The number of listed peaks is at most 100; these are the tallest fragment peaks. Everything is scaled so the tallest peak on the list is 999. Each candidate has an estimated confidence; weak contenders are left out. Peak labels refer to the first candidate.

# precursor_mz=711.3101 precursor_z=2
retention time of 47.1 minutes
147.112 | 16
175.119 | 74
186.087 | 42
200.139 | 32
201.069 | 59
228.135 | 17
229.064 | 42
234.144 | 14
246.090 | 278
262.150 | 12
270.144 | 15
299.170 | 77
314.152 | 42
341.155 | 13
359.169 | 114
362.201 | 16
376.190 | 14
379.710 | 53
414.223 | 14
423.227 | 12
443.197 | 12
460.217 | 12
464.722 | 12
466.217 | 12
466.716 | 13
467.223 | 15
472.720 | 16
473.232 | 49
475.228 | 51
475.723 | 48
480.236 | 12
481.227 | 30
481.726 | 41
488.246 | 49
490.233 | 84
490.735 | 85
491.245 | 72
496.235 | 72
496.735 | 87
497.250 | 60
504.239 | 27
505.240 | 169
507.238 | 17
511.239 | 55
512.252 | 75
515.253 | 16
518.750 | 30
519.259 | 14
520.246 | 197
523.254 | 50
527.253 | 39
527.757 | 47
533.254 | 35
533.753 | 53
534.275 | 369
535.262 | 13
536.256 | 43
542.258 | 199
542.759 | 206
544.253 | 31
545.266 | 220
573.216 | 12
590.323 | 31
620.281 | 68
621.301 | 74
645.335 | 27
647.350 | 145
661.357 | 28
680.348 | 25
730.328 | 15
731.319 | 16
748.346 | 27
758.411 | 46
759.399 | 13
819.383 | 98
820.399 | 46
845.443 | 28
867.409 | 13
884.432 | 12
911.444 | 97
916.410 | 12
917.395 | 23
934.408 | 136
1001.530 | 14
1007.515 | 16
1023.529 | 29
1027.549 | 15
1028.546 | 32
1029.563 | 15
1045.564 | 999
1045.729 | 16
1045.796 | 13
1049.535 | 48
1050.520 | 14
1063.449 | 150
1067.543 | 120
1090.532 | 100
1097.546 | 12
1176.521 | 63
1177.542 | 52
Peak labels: 147.11 (y1); 234.14 (y2); 362.20 (y3); 491.25 (y4); 620.28 (y5); 748.35 (y6); 819.38 (y7); 934.41 (y8); 1063.45 (y9); 1176.52 (y10); 246.09 (b2); 359.17 (b3); 473.23 (y4-H2O); 730.33 (y6-H2O); 731.32 (y6-NH3); 916.41 (y8-H2O); 229.06 (b2-NH3)
Putative peptide: MNIEDAQEEQSK
Reliability: 0.90
Modifications: none | Formula: C56H92N16O25S | Precursor mass error: -5.9 ppm | Share of listed intensity explained: 19% | Bond coverage: 10 of 11 | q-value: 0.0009 | Residues whose order the peaks leave open: M1-N2

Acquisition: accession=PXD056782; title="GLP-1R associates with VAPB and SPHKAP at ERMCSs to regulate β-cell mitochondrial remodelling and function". Derived from Rattus norvegicus. Enzymatic digestion was performed using trypsin. The instrument in this experiment was Q Exactive; ions were fragmented by HCD.